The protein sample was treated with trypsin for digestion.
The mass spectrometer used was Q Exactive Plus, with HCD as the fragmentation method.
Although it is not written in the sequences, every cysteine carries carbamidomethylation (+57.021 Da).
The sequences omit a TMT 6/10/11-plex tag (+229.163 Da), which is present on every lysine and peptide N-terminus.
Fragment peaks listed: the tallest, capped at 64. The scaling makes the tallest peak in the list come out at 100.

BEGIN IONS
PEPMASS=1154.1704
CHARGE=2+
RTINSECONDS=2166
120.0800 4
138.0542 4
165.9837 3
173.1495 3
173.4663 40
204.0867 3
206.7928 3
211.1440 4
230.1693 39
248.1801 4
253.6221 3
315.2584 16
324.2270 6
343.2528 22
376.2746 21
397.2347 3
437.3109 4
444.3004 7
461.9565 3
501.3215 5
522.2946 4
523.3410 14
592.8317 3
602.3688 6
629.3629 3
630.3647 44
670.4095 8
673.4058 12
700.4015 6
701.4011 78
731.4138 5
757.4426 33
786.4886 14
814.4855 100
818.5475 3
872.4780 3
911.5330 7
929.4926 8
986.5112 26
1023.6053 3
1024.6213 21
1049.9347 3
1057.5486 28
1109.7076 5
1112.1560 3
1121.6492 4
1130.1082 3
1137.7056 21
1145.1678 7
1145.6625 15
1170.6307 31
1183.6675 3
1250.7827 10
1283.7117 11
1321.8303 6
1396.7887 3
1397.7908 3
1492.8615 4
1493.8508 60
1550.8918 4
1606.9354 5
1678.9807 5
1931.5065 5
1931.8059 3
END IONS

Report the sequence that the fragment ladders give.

For the precursor at m/z 1154.1704 in charge state 2+, the neutral mass is 2306.326 Da.

Take water plus a proton (19.018) as the start and read the y series from the C-terminus:
y1 376.2746: +357.2568 = K(+229.16)
y2 523.3410: +147.0664 = F
y3 670.4095: +147.0685 = F
y4 757.4426: +87.0331 = S
y6 929.4926: +172.0500 = possibly D + G
y7 986.5112: +57.0186 = G
y8 1057.5486: +71.0374 = A
y9 1170.6307: +113.0821 = L/I
y10 1283.7117: +113.0810 = L/I
y11 1396.7887: +113.0770 = L/I
y12 1493.8508: +97.0621 = P
y13 1606.9354: +113.0846 = L/I
Difference between MH+ and the last y ion: 700.40 = a gap (residues unknown)

b series, read from the N-terminus, beginning at a proton (1.007):
b1 343.2528: +342.2455 = L/I with the terminal +229.16
b2 444.3004: +101.0476 = T
b3 501.3215: +57.0211 = G
b4 630.3647: +129.0432 = E
b5 701.4011: +71.0364 = A
b6 814.4855: +113.0844 = L/I
b7 911.5330: +97.0475 = P
b8 1024.6213: +113.0883 = L/I
b9 1137.7056: +113.0843 = L/I
b10 1250.7827: +113.0771 = L/I
b11 1321.8303: +71.0476 = A
b? 1550.8918: +229.0615 = possibly D + N

Result: LTGEALPLLLAG[172.0500 Da]SFFK, incomplete where a mass is shown. Mass does not tell L from I, so L stands for either.

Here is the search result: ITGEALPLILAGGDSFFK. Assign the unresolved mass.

172.0500 = GD (calculated 172.048)
The whole peptide comes to 2306.329 Da, against 2306.326 measured.

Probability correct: 99%
What each peak is: imm F 120.0800, internal LP 211.1440, intact tag 230.1693, a1 315.2584, internal LPL 324.2270, b1 343.2528, y1 376.2746, internal LPLI 437.3109, b2 444.3004, b3 501.3215, y2 523.3410, a4 602.3688, b4 630.3647, y3 670.4095, a5 673.4058, b5 701.4011, y4 757.4426, a6 786.4886, b6 814.4855, b7 911.5330, y6 929.4926, y7 986.5112, b8 1024.6213, y8 1057.5486, a9 1109.7076, b9 1137.7056, precursor-H2O 2+ 1145.1678, precursor-NH3 2+ 1145.6625, y9 1170.6307, b10 1250.7827, y10 1283.7117, b11 1321.8303, y11 1396.7887, y11 isotope 1397.7908, y12 1493.8508, b14 1550.8918, y13 1606.9354